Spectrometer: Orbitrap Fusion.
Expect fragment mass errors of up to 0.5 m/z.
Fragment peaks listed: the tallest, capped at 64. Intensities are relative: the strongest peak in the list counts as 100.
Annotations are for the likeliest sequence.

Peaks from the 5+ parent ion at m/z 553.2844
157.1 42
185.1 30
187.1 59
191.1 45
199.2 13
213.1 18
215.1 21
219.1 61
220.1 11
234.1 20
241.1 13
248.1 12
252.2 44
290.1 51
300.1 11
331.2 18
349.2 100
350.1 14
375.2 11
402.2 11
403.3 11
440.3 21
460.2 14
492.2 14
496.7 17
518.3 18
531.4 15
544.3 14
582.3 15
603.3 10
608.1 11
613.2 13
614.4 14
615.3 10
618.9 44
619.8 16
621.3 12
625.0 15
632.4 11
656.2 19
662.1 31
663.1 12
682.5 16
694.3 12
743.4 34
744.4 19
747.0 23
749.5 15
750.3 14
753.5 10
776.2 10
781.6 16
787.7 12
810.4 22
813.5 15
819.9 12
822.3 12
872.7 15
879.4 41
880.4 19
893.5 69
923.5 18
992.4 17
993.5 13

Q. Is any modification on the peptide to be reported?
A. Yes. Present: a heavy SILAC label on K11, a heavy SILAC label on K17, a heavy SILAC label on K19 and a heavy SILAC label on K23.

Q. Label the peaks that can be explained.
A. {"252.2": "y2+ +PK[Label:13C(6)15N(2)]", "349.2": "y3+ +P", "614.4": "y5+ +K[Label:13C(6)15N(2)]E", "743.4": "y6+ +E", "879.4": "y7+ +K[Label:13C(6)15N(2)]", "440.3": "y7++", "682.5": "y11++", "747.0": "y12++ +E", "219.1": "b2+ +FA", "290.1": "b3+ +A", "403.3": "b4+ +L", "518.3": "b5+ +D", "234.1": "y2-H2O+", "331.2": "y3-H2O+", "460.2": "y4-H2O+", "191.1": "a2+", "375.2": "a4+", "872.7": "y14++ or y22+++", "350.1": "y3+ 13C", "744.4": "y6+ 13C", "880.4": "y7+ 13C"}

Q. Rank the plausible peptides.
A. FAALDNEEEDK[Label:13C(6)15N(2)]EEEIIK[Label:13C(6)15N(2)]EK[Label:13C(6)15N(2)]EPPK[Label:13C(6)15N(2)]
Match confidence: 0.99

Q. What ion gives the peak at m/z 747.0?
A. The peak at m/z 747.0 is the ion y12++, which here means the last 12 residues (EEEIIKEKEPPK), charge 2+.

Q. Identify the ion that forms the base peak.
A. That's y3+ at m/z 349.2, in other words the last 3 residues (PPK), charge 1+.

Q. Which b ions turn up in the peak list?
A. b2, b3, b4 and b5.

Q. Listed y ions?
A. y2, y3, y5, y6, y7, y11 and y12.